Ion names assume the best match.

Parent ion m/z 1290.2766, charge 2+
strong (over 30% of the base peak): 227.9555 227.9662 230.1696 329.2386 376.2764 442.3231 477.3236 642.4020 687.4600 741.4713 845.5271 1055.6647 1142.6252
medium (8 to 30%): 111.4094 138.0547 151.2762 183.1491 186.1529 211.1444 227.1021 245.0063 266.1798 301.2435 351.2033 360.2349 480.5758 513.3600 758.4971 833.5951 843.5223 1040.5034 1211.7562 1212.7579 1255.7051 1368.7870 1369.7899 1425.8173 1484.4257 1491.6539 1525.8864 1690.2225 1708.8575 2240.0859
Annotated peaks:
- y(1) +K(+229.16), 376.2764
- y(2) +T, 477.3236
- y(4) +PL, 687.4600
- y(5) +A, 758.4971
- y(6) +S, 845.5271
- y(8) +PL, 1055.6647
- y(10) +GV, 1211.7562
- b(1) +(+229.16)-V, 329.2386
- b(2) +L, 442.3231
- b(3) +A, 513.3600
- b(4) +E, 642.4020
- b(5) +V, 741.4713
- b(9), 1142.6252
- b(10) +L, 1255.7051
- b(11) +L, 1368.7870
- b(12) +G, 1425.8173
- a(1), 301.2435
- internal PL-CO, 183.1491
- internal PL, 211.1444
- intact tag, 230.1696
- y(10) M+1, 1212.7579
- b(11) M+1, 1369.7899
Proposed peptide: (+229.16)-VLAEVTGQDLLGVPLSAPLTK(+229.16) 99%
Theoretical neutral mass: 2578.5351 Da
Precursor mass error: +1.4 ppm
Neutral mass: 2578.539 Da
Order not shown by the fragments: T6-D9, P14-L15, P18-L19

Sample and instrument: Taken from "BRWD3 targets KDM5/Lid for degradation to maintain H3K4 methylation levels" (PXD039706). The sample comes from Drosophila melanogaster. Experimental condition: material: embryos; time: 18-24 h after egg laying; extract: anti-HA immunoprecipitation; mixed conditions: BRWD3-HA IP and Oregon-R control IP, 3 replicates each. Proteins were proteolysed with trypsin. Run on Orbitrap Fusion, fragmented with HCD.